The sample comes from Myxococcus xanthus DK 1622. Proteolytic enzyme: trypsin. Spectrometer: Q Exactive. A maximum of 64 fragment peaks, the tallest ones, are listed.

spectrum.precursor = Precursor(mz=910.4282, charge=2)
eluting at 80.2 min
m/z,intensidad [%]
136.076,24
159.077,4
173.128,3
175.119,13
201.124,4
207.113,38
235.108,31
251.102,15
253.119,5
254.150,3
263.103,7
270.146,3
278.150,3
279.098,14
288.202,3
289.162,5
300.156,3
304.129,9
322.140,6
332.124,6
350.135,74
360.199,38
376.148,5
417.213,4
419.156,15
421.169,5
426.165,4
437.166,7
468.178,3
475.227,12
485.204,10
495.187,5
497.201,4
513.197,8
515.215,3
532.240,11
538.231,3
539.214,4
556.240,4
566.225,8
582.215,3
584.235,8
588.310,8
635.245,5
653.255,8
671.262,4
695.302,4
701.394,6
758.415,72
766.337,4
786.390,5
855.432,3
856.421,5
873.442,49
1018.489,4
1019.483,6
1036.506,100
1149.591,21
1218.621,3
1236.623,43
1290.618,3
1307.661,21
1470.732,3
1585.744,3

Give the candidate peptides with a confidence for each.
1. SFDYASIYN[+0.9840]GLLDANR	99%

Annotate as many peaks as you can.
136.076 = Y immonium, 159.077 = int. AS, 173.128 = int. SI-CO, 175.119 = y1+, 201.124 = int. SI, 207.113 = a2+, 235.108 = b2+, 251.102 = int. DY-CO, 263.103 = int. FD, 279.098 = int. DY, 289.162 = y2+, 300.156 = int. LDA, 322.140 = a3+, 332.124 = b3-H2O+, 350.135 = b3+, 360.199 = y3+, 426.165 = int. FDY, 437.166 = int. DYAS, 475.227 = y4+, 485.204 = a4+, 495.187 = b4-H2O+, 497.201 = int. FDYA, 513.197 = b4+, 556.240 = a5+, 566.225 = b5-H2O+, 584.235 = b5+, 588.310 = y5+, 653.255 = b6-H2O+, 671.262 = b6+, 701.394 = y6+, 758.415 = y7+, 766.337 = b7-H2O+, 855.432 = y8-H2O+, 856.421 = y8-NH3+, 873.442 = y8+, 1018.489 = y9-H2O+, 1019.483 = y9-NH3+, 1036.506 = y9+, 1149.591 = y10+, 1218.621 = y11-H2O+, 1236.623 = y11+, 1307.661 = y12+, 1470.732 = y13+, 1585.744 = y14+

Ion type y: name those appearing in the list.
y1, y2, y3, y4, y5, y6, y7, y8, y9, y10, y11, y12, y13 and y14.

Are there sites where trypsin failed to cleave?
No missed sites.

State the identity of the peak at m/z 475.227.
Peak m/z 475.227 -> y4+: the last 4 residues (DANR), charge 1+.

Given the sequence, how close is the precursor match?
That is an error of -0.3 ppm, since the calculated m/z is 910.4285.